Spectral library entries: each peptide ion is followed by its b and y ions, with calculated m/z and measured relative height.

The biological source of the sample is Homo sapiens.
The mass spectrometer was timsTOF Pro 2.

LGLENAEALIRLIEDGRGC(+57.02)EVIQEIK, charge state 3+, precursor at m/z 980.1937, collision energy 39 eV
peak 517.298 / 30 y4
peak 527.282 / 45 b5
peak 598.320 / 27 b6
peak 644.838 / 100 y11(2+)
peak 647.380 / 37 b12(2+)
peak 932.518 / 20 b17(2+)
peak 1211.642 / 50 b22(2+)
peak 1328.192 / 22 y23(2+)
peak 1340.192 / 35 b24(2+)
peak 1396.734 / 31 b25(2+)

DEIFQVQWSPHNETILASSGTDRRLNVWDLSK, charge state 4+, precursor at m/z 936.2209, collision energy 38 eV
peak 245.077 / 47 b2
peak 358.161 / 79 b3
peak 505.229 / 65 b4
peak 633.288 / 38 b5
peak 732.356 / 100 b6
peak 805.865 / 36 b13(2+)
peak 856.389 / 26 b14(2+)
peak 860.415 / 25 b7
peak 861.446 / 10 y7
peak 1046.494 / 52 b8
peak 1048.508 / 51 b18(2+)
peak 1066.577 / 53 y19(2+)
peak 1120.535 / 39 b20(2+)
peak 1133.526 / 28 b9
peak 1228.572 / 94 b22(2+)
peak 1230.579 / 37 b10
peak 1305.175 / 41 y23(2+)
peak 1348.691 / 53 y24(2+)
peak 1505.760 / 46 y26(2+)

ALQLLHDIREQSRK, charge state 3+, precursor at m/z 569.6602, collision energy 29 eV
peak 313.187 / 82 b3
peak 426.271 / 44 b4
peak 458.770 / 43 y7(2+)
peak 584.813 / 96 y9(2+)
peak 641.355 / 100 y10(2+)
peak 659.367 / 59 b11(2+)
peak 697.897 / 34 y11(2+)
peak 761.926 / 84 y12(2+)
peak 791.441 / 50 b7

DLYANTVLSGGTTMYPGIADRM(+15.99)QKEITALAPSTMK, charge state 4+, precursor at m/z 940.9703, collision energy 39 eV
peak 229.118 / 100 b2
peak 463.219 / 73 b4
peak 577.262 / 65 b5
peak 634.323 / 88 y6
peak 678.309 / 64 b6
peak 777.378 / 62 b7
peak 890.462 / 71 b8
peak 977.494 / 65 b9
peak 1087.569 / 52 y20(2+)
peak 1169.101 / 81 y21(2+)

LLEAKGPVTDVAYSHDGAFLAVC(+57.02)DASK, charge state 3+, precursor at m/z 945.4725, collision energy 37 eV
peak 340.158 / 92 y6(2+)
peak 555.350 / 45 b5
peak 612.372 / 20 b6
peak 679.308 / 62 y6
peak 695.825 / 97 y13(2+)
peak 750.345 / 62 y7
peak 791.417 / 67 b15(2+)
peak 848.931 / 82 b16(2+)
peak 986.494 / 66 b19(2+)
peak 1128.089 / 100 b22(2+)
peak 1140.534 / 73 y22(2+)
peak 1204.581 / 52 y23(2+)
peak 1253.583 / 43 y12
peak 1357.736 / 31 b13
peak 1390.642 / 51 y13

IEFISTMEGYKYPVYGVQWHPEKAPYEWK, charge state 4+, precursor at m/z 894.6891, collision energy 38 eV
peak 243.134 / 50 b2
peak 333.192 / 84 y2
peak 390.202 / 59 b3
peak 503.286 / 52 b4
peak 574.293 / 62 y9(2+)
peak 590.318 / 50 b5
peak 691.366 / 50 b6
peak 735.862 / 81 y11(2+)
peak 793.388 / 36 y6
peak 822.407 / 38 b7
peak 877.936 / 100 y14(2+)
peak 921.483 / 47 y7
peak 959.468 / 68 y15(2+)
peak 1008.471 / 51 b9
peak 1050.526 / 41 y8
peak 1057.528 / 56 y17(2+)
peak 1139.060 / 44 y18(2+)
peak 1313.150 / 64 y21(2+)
peak 1392.181 / 69 b23(2+)
peak 1462.692 / 38 b12

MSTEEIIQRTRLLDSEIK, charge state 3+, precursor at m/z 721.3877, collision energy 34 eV
peak 260.197 / 93 y2
peak 389.239 / 17 y3
peak 449.170 / 33 b4
peak 476.271 / 42 y4
peak 537.811 / 38 y9(2+)
peak 578.213 / 5 b5
peak 591.298 / 25 y5
peak 673.348 / 58 b11(2+)
peak 691.297 / 3 b6
peak 786.432 / 34 b13(2+)
peak 792.975 / 39 y13(2+)
peak 817.467 / 34 y7
peak 843.946 / 76 b14(2+)
peak 857.497 / 32 y14(2+)
peak 887.462 / 24 b15(2+)
peak 922.018 / 36 y15(2+)
peak 951.983 / 100 b16(2+)
peak 972.542 / 47 y16(2+)
peak 973.568 / 43 y8
peak 1008.525 / 55 b17(2+)
peak 1016.058 / 58 y17(2+)

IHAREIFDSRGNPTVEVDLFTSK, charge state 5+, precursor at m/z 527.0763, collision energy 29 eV
peak 234.145 / 30 y2
peak 251.150 / 19 b2
peak 335.193 / 31 y3
peak 469.745 / 34 y8(2+)
peak 482.261 / 100 y4
peak 595.345 / 22 y5
peak 675.351 / 22 y12(2+)
peak 698.858 / 36 b12(2+)
peak 710.372 / 24 y6
peak 797.908 / 35 b14(2+)
peak 809.440 / 20 y7
peak 847.442 / 25 b15(2+)
peak 867.484 / 16 b7
peak 911.963 / 31 b16(2+)
peak 938.483 / 14 y8
peak 982.510 / 14 b8
peak 1019.011 / 38 b18(2+)

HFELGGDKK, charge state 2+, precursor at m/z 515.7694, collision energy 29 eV
peak 275.208 / 45 y2
peak 285.135 / 80 b2
peak 390.235 / 39 y3
peak 414.177 / 73 b3
peak 447.256 / 38 y4
peak 504.278 / 45 y5
peak 527.261 / 56 b4
peak 584.283 / 7 b5
peak 617.362 / 38 y6
peak 641.304 / 30 b6
peak 746.404 / 47 y7
peak 756.331 / 58 b7
peak 884.426 / 27 b8
peak 893.473 / 100 y8

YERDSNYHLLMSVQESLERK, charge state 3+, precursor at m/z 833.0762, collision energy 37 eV
peak 533.223 / 51 b8(2+)
peak 589.765 / 100 b9(2+)
peak 632.373 / 37 y5
peak 646.307 / 73 b10(2+)
peak 660.353 / 83 y11(2+)
peak 711.827 / 47 b11(2+)
peak 716.895 / 63 y12(2+)
peak 755.343 / 69 b12(2+)
peak 761.415 / 50 y6
peak 889.474 / 65 y7
peak 923.978 / 50 y15(2+)
peak 928.380 / 15 b7
peak 933.428 / 73 b15(2+)
peak 976.944 / 41 b16(2+)
peak 988.542 / 44 y8
peak 1033.486 / 63 b17(2+)
peak 1065.438 / 40 b8
peak 1075.574 / 31 y9
peak 1206.615 / 29 y10
peak 1291.607 / 18 b10
peak 1319.699 / 52 y11